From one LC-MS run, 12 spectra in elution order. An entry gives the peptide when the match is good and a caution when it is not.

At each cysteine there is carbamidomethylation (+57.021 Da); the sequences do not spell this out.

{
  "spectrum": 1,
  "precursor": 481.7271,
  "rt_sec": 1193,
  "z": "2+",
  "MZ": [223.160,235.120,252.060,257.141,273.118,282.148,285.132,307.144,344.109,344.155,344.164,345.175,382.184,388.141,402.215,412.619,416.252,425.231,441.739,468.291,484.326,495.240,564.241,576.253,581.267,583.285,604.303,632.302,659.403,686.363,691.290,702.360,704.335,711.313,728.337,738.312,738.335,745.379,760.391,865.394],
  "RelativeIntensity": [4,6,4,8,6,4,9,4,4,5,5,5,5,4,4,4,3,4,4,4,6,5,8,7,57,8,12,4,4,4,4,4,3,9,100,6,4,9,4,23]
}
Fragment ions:
  728.337 y6+
  581.267 y5+
  865.394 y7+
  711.313 y6-NH3+
  285.132 internal HF
  564.241 y5-NH3+
  257.141 internal HF-CO
  235.120 b2+
  273.118 y2-NH3+
  344.155 y3-NH3+
  382.184 b3+
Putative IDs: {"PHFGYADR": "tentative, 55%"}

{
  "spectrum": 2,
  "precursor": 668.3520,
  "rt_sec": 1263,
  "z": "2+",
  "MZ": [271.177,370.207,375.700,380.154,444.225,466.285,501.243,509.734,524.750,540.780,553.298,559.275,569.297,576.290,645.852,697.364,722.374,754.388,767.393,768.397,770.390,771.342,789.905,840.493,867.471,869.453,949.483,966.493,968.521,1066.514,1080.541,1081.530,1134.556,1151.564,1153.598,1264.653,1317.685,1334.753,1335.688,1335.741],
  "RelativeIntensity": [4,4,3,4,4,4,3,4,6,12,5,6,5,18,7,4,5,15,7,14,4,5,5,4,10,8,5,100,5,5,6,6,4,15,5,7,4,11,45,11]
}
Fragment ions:
  966.493 y8+
  1335.688 precursor+
  576.290 y10++
  1151.564 y10+
  768.397 y6+
  540.780 y9++
  869.453 y7+
  1264.653 y11+
  1080.541 y9+
  949.483 y8-NH3+
  370.207 b4+
  1134.556 y10-NH3+
  466.285 y3+
  375.700 y6-H2O++
Putative IDs: {"ALANPTTNSYKR": "confident, 99%"}
Mods: none
Elemental formula: C57H94N18O19
Termini: one end was not made by the enzyme

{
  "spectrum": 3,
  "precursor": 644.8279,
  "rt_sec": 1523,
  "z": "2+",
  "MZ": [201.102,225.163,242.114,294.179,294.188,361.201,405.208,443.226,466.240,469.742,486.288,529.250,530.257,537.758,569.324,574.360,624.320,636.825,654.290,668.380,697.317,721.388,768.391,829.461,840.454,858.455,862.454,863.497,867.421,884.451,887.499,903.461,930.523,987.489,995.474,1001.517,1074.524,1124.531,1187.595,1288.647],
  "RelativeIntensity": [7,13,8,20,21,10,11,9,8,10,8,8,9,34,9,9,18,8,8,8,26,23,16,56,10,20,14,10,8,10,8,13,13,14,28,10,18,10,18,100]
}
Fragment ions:
  1288.647 precursor+
  537.758 y9++
  995.474 b9+
  697.317 b6+
  721.388 y6+
  294.179 y2+
  858.455 y7+
  1074.524 y9+
  1187.595 y10+
  987.489 y8+
  405.208 y3-NH3+
  361.201 y6++
  1124.531 b10-H2O+
  867.421 b8+
  529.250 y9-NH3++
Putative IDs: {"TLSEHEVAQFK": "confident, 99%"}
Mods: none
Elemental formula: C57H89N15O19
Termini: one end was not made by the enzyme

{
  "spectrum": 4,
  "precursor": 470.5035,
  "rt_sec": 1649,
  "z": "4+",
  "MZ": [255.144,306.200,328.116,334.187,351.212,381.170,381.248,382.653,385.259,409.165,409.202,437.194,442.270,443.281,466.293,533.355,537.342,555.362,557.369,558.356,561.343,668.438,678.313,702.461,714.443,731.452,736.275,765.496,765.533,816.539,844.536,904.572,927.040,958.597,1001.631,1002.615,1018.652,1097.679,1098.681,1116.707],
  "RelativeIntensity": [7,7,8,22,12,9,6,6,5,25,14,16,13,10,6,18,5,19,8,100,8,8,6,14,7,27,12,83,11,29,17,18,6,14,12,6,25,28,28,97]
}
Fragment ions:
  558.356 y10++
  765.496 y7+
  1098.681 y10-NH3+
  1018.652 y9+
  334.187 internal VHP
  555.362 y5+
  904.572 y8-NH3+
  437.194 b4-H2O+
  442.270 y4+
  1001.631 y9-NH3+
  351.212 internal PPR
  668.438 y6+
  255.144 y2-NH3+
  382.653 b7++
  381.248 internal PILG
  385.259 y3+
Putative IDs: {"M(ox)AVHPD(-h2o)DPPRPILGLPR": "doubtful, 15%", "M(ox)AVHPDD(-h2o)PPRPILGLPR": "doubtful, 15%"}

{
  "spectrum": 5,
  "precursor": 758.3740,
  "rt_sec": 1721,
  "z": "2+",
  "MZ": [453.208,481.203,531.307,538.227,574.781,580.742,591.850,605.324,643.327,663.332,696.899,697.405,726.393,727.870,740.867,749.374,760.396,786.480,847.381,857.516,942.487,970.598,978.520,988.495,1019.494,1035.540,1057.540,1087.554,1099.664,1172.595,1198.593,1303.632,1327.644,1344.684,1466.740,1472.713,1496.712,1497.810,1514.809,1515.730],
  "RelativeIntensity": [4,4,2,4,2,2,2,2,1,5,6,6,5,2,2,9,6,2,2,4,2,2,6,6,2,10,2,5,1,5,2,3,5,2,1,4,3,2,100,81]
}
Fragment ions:
  1515.730 precursor+
  1035.540 y9+
  749.374 precursor-H2O++
  978.520 y8+
  1172.595 y10+
  481.203 b4+
  538.227 b5+
  453.208 a4+
  605.324 y5+
Putative IDs: {"DLDHGPYISETLR": "leaning, 75%"}

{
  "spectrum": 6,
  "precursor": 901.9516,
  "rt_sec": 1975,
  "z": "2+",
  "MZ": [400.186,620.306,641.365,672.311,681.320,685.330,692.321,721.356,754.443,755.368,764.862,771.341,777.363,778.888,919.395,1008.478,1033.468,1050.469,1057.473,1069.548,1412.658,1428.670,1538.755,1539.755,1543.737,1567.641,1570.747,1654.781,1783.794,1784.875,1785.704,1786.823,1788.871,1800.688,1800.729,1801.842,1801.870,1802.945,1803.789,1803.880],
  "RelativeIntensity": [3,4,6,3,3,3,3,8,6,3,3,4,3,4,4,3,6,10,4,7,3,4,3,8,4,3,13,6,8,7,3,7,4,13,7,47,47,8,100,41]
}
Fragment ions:
  1570.747 b14+
  1069.548 b10+
  1654.781 b15-NH3+
  620.306 y5+
  777.363 b14-NH3++
  672.311 b12++
Putative IDs: {"AAEQLEKEGINCNLTL": "fairly confident, 85%"}
Mods: only the fixed ones
Elemental formula: C75H127N21O28S
Termini: one end was not made by the enzyme

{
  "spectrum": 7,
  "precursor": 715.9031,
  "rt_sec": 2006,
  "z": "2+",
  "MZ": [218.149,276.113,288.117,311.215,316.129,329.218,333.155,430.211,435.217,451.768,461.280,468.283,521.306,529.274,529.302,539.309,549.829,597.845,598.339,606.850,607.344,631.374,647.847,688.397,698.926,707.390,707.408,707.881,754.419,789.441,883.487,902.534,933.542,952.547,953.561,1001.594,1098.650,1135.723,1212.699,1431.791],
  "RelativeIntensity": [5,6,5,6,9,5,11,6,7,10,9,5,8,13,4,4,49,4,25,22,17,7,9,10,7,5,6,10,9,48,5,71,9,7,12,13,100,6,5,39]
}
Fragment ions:
  1098.650 y11+
  902.534 y9+
  549.829 y11++
  789.441 y8+
  606.850 y12++
  529.274 b5+
  1001.594 y10+
  333.155 b3+
  451.768 y9++
  688.397 y7+
  316.129 b3-NH3+
  631.374 y6+
  430.211 b4+
  218.149 y2+
  707.390 precursor-NH3++
  329.218 y3-NH3+
  1212.699 y12+
  468.283 internal PVLTG
  597.845 y12-H2O++
Putative IDs: {"FANPVLTGAVDKAK": "confident, 99%"}
Mods: none
Elemental formula: C65H107N17O19
Termini: one end was not made by the enzyme

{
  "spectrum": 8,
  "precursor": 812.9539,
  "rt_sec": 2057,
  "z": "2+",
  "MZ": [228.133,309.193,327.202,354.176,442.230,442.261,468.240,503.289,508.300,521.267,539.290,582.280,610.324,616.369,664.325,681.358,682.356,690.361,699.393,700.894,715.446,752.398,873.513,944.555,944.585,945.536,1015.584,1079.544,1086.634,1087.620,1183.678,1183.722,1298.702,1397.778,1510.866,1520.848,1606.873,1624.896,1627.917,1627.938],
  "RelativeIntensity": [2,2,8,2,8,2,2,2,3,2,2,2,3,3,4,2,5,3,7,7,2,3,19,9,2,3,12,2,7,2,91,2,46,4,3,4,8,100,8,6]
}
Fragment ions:
  1624.896 precursor+
  1183.678 y12+
  1298.702 y13+
  873.513 y8+
  1015.584 y10+
  944.555 y9+
  327.202 b3+
  442.230 b4+
  1086.634 y11+
  699.393 y14++
  664.325 b7-NH3+
  1397.778 y14+
  610.324 b6+
  1510.866 y15+
  616.369 y5+
  752.398 b8+
  508.300 y10++
  228.133 b2+
  503.289 y4+
  539.290 b5+
  715.446 y6+
  309.193 b3-H2O+
  521.267 b5-H2O+
  681.358 b7+
Putative IDs: {"NLVDPAAAGTVIEKAR": "confident, 99%"}
Mods: none
Elemental formula: C70H121N21O23
Termini: one end was not made by the enzyme

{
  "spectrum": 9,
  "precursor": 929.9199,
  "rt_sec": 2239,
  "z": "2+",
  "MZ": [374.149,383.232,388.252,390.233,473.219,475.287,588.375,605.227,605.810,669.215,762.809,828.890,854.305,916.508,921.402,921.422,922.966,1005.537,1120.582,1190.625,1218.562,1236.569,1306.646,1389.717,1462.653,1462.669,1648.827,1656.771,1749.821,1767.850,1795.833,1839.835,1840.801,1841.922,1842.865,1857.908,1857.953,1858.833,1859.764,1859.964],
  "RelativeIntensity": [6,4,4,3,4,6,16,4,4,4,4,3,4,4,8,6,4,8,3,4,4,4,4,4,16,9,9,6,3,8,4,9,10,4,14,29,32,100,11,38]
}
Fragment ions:
  1858.833 precursor+
  588.375 y6+
  1005.537 y10+
  921.402 precursor-NH3++
  475.287 y5+
  1656.771 y16+
  388.252 y4+
  669.215 b6+
  854.305 b8+
  1190.625 y12+
  828.890 y16++
Putative IDs: {"SDM(ox)GFDANSCAVLSAIGK": "fairly confident, 90%"}
Mods: oxidation on M3
Elemental formula: C76H123N21O29S2
Termini: one end was not made by the enzyme

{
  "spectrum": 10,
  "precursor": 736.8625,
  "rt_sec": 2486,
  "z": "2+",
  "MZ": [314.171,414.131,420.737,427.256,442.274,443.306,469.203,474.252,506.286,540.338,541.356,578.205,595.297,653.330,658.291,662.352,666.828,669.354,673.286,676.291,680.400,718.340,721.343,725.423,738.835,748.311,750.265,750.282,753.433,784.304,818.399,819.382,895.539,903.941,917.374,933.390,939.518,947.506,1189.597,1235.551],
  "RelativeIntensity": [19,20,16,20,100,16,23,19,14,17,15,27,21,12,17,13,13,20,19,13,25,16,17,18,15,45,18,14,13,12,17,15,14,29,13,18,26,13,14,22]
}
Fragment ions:
  748.311 y8+
  578.205 y6+
  427.256 b4+
  314.171 b3+
  673.286 y7-H2O+
  933.390 y10+
  725.423 b7+
  540.338 b5+
Putative IDs: {"LAELLNAGLGGSDNE": "leaning, 80%"}

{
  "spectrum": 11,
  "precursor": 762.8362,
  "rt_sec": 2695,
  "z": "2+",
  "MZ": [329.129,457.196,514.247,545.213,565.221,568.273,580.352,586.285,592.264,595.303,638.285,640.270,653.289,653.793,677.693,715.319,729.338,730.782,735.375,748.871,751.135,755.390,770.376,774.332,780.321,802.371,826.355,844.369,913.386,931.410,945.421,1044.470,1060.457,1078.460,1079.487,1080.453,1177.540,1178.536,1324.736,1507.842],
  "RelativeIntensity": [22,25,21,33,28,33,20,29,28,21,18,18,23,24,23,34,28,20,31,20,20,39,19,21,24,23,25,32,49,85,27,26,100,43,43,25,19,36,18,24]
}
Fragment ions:
  1060.457 b10-H2O+
  931.410 b9+
  913.386 b9-H2O+
  1078.460 b10+
  715.319 b7+
  568.273 b6-H2O+
  844.369 b8+
  586.285 b6+
  826.355 b8-H2O+
  1177.540 b11+
Putative IDs: {"DLASQAEESFVEAE": "fairly confident, 90%"}
Mods: none
Elemental formula: C64H97N15O28
Termini: one end was not made by the enzyme

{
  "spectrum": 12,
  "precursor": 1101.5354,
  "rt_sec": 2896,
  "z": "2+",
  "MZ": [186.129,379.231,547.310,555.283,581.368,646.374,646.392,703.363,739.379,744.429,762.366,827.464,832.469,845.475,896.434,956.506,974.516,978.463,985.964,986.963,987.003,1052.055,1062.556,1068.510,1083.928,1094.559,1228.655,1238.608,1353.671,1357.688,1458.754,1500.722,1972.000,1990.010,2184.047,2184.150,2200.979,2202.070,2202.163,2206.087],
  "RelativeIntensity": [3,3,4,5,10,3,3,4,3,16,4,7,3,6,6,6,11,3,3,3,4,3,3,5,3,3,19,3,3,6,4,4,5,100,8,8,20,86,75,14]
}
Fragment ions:
  2202.070 precursor+
  896.434 y8+
  1068.510 y10+
  555.283 b6+
  1500.722 y14+
  1238.608 y12+
  1353.671 y13+
Putative IDs: {"GNANVVFFDGITAGEKDFSTL": "fairly confident, 85%"}
Mods: none
Elemental formula: C99H148N24O33
Termini: one end was not made by the enzyme

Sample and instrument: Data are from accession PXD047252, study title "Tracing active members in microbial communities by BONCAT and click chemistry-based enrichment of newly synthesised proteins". The study covers Saccharomyces cerevisiae and Escherichia coli str. K-12 substr. W3110. The study develops a workflow to enrich newly synthesised proteins labelled by BONCAT (azidohomoalanine) using click chemistry and streptavidin affinity capture for metaproteomics. It was tested on a mixture of AHA-labelled E. coli shifted from glucose to lactose and unlabelled yeast. It was then applied to a laboratory biogas reactor community shifted from glucose to ethanol. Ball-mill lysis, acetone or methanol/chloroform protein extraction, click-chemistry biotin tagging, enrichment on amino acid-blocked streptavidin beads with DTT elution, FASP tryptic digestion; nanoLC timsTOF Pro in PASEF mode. Sample details: extract: newly synthesised protein eluate (amino acid-blocked streptavidin beads). Peptides were produced with trypsin as the protease. MS used: Bruker Daltonics timsTOF series.